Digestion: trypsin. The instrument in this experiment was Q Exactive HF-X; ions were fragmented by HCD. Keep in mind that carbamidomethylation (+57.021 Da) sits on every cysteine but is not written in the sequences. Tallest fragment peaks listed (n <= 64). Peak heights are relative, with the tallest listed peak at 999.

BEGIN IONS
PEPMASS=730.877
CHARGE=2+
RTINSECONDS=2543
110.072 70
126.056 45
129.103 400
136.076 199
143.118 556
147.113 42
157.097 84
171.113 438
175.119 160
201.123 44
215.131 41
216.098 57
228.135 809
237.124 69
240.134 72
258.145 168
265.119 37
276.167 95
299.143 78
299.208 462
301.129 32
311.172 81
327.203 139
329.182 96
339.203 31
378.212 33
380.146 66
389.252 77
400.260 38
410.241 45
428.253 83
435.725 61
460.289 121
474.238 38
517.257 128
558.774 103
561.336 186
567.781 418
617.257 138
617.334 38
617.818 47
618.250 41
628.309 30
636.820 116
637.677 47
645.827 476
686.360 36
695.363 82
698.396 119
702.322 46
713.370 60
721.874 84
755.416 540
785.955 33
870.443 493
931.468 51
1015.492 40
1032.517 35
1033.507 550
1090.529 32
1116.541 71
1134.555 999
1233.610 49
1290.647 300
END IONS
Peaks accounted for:
110.072: immonium H
129.103: internal-VG-CO
136.076: immonium Y
143.118: a(2)
157.097: internal-VG
171.113: b(2)
175.119: y(1)
201.123: internal-VT
228.135: b(3)
237.124: internal-TY-CO
240.134: internal-GVT-H2O
258.145: internal-GVT
265.119: internal-TY
276.167: y(2)
299.208: a(4)
327.203: b(4)
378.212: y(7)^2+
380.146: internal-TYD
389.252: y(3)
410.241: b(5)-H2O
428.253: b(5)
435.725: y(8)^2+
460.289: y(4)
517.257: y(9)^2+
558.774: y(10)-H2O^2+
561.336: y(5)
567.781: y(10)^2+
636.820: y(12)-H2O^2+
645.827: y(12)^2+
686.360: y(13)-H2O^2+
695.363: y(13)^2+
698.396: y(6)
721.874: precursor-H2O^2+
755.416: y(7)
870.443: y(8)
1015.492: y(9)-H2O
1033.507: y(9)
1116.541: y(10)-H2O
1134.555: y(10)
1290.647: y(12)
First choice: AVGVTYDGHTALTR
How sure: near certain, 99%
PTMs: none | Elemental formula: C63H101N19O21 | Calculated mass: 1459.7419 Da | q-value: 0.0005 | Measured neutral mass: 1459.739 Da | Termini: one end was not made by the enzyme | Residues the ladder does not order: none